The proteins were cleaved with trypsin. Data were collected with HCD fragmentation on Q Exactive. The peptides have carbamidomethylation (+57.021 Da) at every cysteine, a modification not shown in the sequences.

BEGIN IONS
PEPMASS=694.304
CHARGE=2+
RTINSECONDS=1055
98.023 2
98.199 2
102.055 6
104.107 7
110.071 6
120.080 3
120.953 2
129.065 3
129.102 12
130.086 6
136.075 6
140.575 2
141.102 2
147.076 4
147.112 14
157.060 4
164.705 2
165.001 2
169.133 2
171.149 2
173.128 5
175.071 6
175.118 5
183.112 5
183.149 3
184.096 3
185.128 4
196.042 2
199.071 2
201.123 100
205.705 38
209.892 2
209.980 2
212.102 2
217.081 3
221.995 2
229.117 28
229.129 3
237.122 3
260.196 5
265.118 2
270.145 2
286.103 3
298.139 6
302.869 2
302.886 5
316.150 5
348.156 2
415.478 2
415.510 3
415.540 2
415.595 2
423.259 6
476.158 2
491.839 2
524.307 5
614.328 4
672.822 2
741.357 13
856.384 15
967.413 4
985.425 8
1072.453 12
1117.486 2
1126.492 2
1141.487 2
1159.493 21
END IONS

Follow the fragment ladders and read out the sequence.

Precursor record: m/z 694.304 | charge 2+ | neutral mass 1386.593 Da.

y ions read from the C-terminal end; the starting point is water plus a proton (19.018):
y1 147.112: +128.094 = K
y2 260.196: +113.084 = L/I
y3 423.259: +163.063 = Y
y4 524.307: +101.048 = T
y6 741.357: +217.050 = a gap that could be C(+57.02) + G
y7 856.384: +115.027 = D
y8 985.425: +129.041 = E
y9 1072.453: +87.028 = S
y10 1159.493: +87.040 = S
From the final y ion to the full peptide (MH+): 228.11 = a gap that could be D + L/I, or E + V, or M + P

b ladder, starting at 1.007 for a proton, read from the N-terminus:
b2 229.117: +228.110 = a gap that could be D + L/I, or E + V, or M + P
b3 316.150: +87.033 = S

That gives [gap 228.110]SSED[gap 217.050]TYLK; these steps do not settle the rest. Mass does not tell L from I, so L stands for either.

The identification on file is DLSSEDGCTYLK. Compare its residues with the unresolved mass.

228.110 Da is DL, whose residues add up to 228.111.
217.050 Da is GC[+57.0215], whose residues add up to 217.052.
The whole peptide comes to 1386.597 Da, against 1386.593 measured.

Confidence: confident, 99%
Fragment matches: {"imm E": 102.055, "y1-H2O": 129.102, "y1-NH3": 130.086, "imm Y": 136.075, "SS-CO internal": 147.076, "y1": 147.112, "SS-H2O internal": 157.060, "SS internal": 175.071, "SE-H2O internal": 199.071, "a2": 201.123, "SE internal": 217.081, "b2": 229.117, "TY-CO internal": 237.122, "y2": 260.196, "TY internal": 265.118, "b3-H2O": 298.139, "b3": 316.150, "y3": 423.259, "y4": 524.307, "y6": 741.357, "y7": 856.384, "y8-H2O": 967.413, "y8": 985.425, "y9": 1072.453, "y10-H2O": 1141.487, "y10": 1159.493}